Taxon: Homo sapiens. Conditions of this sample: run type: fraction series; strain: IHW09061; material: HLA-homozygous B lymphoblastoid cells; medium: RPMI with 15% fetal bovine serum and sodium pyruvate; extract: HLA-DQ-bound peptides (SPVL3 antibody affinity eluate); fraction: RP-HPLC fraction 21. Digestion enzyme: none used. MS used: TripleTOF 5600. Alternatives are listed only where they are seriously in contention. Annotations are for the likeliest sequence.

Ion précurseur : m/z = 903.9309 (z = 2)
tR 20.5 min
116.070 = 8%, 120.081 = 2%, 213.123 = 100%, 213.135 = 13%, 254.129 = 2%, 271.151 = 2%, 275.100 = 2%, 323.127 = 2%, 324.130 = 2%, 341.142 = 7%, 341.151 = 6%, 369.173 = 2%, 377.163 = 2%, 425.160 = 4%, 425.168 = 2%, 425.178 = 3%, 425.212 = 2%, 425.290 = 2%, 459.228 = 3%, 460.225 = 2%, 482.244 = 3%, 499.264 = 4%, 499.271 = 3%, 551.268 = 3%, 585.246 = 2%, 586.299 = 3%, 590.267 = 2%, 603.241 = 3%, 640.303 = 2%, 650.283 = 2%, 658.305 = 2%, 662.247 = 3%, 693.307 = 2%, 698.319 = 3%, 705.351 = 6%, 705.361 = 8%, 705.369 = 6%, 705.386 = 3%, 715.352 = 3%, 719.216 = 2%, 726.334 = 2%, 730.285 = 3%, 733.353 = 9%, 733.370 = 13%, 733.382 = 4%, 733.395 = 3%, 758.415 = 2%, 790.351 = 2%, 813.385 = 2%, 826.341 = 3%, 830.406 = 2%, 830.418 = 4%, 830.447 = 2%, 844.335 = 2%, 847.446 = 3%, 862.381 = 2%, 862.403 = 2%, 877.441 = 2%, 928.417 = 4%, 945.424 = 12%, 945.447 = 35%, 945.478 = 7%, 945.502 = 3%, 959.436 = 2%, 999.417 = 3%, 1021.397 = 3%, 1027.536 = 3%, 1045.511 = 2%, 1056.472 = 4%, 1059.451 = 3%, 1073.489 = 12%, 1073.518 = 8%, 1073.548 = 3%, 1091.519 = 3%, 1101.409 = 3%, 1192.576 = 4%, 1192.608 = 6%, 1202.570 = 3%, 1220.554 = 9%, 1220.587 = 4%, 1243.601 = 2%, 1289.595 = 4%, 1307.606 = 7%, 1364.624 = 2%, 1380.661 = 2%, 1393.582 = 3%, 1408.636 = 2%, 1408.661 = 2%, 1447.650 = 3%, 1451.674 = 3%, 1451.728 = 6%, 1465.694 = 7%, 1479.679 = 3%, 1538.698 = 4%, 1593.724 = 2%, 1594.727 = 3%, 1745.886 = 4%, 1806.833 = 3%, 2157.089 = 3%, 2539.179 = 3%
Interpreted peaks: 116.070 (y1 +P); 213.123 (y2 +P); 862.403 (y8); 499.264 (b4); 586.299 (b5 +S); 733.370 (b6 +F); 830.418 (b7 +P); 945.447 (b8 +D); 1073.489 (b9 +Q); 1220.554 (b10 +F); 1307.606 (b11 +S); 1408.661 (b12 +T); 1465.694 (b13 +G); 733.353 (b13 2+); 1594.727 (b14 +E); 959.436 (y9-H2O); 482.244 (b4-NH3); 715.352 (b6-H2O); 813.385 (b7-NH3); 928.417 (b8-NH3); 1056.472 (b9-NH3); 1202.570 (b10-H2O); 1289.595 (b11-H2O); 1447.650 (b13-H2O); 705.369 (a6); 1045.511 (a9); 1192.576 (a10); 1380.661 (a12); 1806.833 (prec); 271.151 (internal NR); 341.151 (internal PDQ); 120.081 (imm F)
Best candidate: DLNRSFPDQFSTGEPP - near certain, 99%
Mods: none; Calculated mass: 1805.8220 Da; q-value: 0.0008; Residues the ladder does not order: D1-R4